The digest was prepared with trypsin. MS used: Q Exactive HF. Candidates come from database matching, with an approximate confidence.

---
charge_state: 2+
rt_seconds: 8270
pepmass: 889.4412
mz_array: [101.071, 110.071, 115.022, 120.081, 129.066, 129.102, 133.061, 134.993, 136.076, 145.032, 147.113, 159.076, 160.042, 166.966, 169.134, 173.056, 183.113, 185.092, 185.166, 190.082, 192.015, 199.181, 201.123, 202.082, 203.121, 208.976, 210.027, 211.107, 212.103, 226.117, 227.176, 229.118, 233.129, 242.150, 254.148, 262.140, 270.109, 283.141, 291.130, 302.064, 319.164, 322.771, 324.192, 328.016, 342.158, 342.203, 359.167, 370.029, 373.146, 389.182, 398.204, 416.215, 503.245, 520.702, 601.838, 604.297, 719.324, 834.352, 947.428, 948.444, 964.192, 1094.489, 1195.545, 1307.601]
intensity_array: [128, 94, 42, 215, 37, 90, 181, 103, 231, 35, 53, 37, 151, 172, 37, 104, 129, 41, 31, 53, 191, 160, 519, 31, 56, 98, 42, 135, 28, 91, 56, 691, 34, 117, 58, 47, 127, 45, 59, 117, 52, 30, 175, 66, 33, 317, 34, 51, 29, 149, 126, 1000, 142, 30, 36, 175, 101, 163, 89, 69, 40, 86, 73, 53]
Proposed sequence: EVLLQTFLDDTSPGDK
Chance of being right: 90%
Other candidates: none in contention
Modifications: none
Chemical formula: C78H124N18O29
Mass error: -5.8 ppm
Intensity explained: 64%
Cleavages seen: 13 of 15
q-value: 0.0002
Annotated peaks:
y_1	147.113
y_2	262.140
y_3	319.164
y_4	416.215
y_5	503.245
y_6	604.297
y_7	719.324
y_8	834.352
y_9	947.428
y_10	1094.489
y_11	1195.545
b_2	229.118
b_3	342.203
y_1-18	129.102
y_4-18	398.204
b_2-18	211.107
b_3-18	324.192
a_2	201.123
internal GD	173.056
internal SP	185.092
internal LL-28	199.181
internal LL	227.176
internal LQ	242.150
internal PGD	270.109
immonium Q	101.071
immonium F	120.081